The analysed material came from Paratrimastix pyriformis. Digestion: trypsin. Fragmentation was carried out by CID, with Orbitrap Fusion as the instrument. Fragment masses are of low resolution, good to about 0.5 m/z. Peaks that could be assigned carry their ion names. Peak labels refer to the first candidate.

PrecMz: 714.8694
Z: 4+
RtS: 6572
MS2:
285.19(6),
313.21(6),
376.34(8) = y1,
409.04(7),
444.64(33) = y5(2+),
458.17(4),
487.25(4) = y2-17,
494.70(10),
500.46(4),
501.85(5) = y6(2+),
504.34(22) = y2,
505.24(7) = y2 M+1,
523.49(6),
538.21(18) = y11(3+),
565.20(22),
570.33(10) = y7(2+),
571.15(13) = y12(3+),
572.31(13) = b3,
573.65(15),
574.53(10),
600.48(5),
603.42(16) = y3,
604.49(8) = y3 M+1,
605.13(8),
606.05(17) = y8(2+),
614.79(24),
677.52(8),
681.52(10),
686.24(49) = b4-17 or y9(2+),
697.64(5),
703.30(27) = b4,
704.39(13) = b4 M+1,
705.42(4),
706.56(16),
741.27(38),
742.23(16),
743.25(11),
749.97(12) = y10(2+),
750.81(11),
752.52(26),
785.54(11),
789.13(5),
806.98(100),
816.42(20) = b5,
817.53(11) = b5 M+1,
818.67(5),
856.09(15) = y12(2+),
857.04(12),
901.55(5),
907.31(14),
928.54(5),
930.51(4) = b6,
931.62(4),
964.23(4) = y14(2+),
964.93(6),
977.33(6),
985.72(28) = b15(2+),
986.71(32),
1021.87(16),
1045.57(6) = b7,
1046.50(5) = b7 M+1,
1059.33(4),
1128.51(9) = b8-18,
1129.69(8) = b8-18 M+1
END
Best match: [TMT6plex]-DNIMINDTVLQC[Carbamidomethyl]AHDFHVQK[TMT6plex]
How sure: 0.99
Elemental formula: C118[13C]8H200N32[15N]2O37S2
Calculated monoisotopic mass: 2855.4464 Da
Precursor mass error: +0.7 ppm
Measured neutral mass: 2855.448 Da